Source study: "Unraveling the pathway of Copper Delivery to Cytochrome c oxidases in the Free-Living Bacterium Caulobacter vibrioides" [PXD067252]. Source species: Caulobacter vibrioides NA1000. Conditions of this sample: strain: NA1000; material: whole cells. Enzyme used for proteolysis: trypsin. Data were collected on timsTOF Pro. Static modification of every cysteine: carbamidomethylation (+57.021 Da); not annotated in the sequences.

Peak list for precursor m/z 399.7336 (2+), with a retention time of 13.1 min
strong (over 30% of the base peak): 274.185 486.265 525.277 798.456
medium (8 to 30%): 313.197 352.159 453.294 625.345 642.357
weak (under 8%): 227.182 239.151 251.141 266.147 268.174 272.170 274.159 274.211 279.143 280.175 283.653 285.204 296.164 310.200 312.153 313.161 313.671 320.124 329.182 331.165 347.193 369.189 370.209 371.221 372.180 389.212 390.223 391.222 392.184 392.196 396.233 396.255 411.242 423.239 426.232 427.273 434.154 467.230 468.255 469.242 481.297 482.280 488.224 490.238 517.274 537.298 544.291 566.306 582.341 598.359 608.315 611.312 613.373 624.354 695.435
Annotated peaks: y2 at 274.185 | a3 at 285.204 | internal PDV at 312.153 | b3 at 313.197 | internal RPD at 369.189 | y6(2+) at 371.221 | y3 at 389.212 | p-NH3(2+) at 391.222 | y4-H2O at 468.255 | y4-NH3 at 469.242 | y4 at 486.265 | b5 at 525.277 | b6 at 624.354 | y5-NH3 at 625.345 | y5 at 642.357 | p at 798.456
What it could be:
- GVRPDVR, probability 99%
Modified residues: none
Elemental formula: C33H59N13O10
Precursor mass error: +2.3 ppm
Share of listed intensity explained: 67%
Cleavages seen: 6 of 6
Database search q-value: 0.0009
Source protein: LysR-family transcriptional regulator (CCNA_01693, A0A0H3C8P9)
Residues: 214-220
Neutral mass: 797.453 Da